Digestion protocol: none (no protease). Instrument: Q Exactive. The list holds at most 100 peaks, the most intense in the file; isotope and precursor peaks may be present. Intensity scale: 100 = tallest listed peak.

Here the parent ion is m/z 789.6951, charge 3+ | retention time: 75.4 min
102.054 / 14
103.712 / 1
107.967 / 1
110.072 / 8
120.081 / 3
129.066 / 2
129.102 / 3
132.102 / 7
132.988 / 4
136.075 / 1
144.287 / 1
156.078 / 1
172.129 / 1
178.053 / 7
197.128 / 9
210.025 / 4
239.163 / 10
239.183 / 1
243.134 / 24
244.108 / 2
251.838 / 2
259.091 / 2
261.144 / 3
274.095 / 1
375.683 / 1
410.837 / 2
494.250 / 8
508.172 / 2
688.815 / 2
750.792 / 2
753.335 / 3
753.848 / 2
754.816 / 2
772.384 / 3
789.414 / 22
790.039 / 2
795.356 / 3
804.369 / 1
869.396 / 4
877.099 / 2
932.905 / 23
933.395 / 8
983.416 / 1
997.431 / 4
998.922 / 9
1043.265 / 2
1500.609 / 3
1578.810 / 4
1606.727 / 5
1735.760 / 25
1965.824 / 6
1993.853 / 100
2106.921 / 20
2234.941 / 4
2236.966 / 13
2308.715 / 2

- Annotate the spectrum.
  y1 132.102, y2 261.144, b2 244.108, b4 494.250, b12 2+ 688.815, b13 2+ 753.335, b14 1606.727, b15 1735.760, b16 2+ 932.905, b17 1993.853, b17 2+ 997.431, b18 2106.921, y2-H2O 243.134, b14-NH3 2+ 795.356, internal-EE 259.091, Imm-E 102.054, Imm-H 110.072

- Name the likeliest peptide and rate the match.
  {"GWLHPEDRGQAEETEEELEI": "confident"}

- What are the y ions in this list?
  y1 and y2.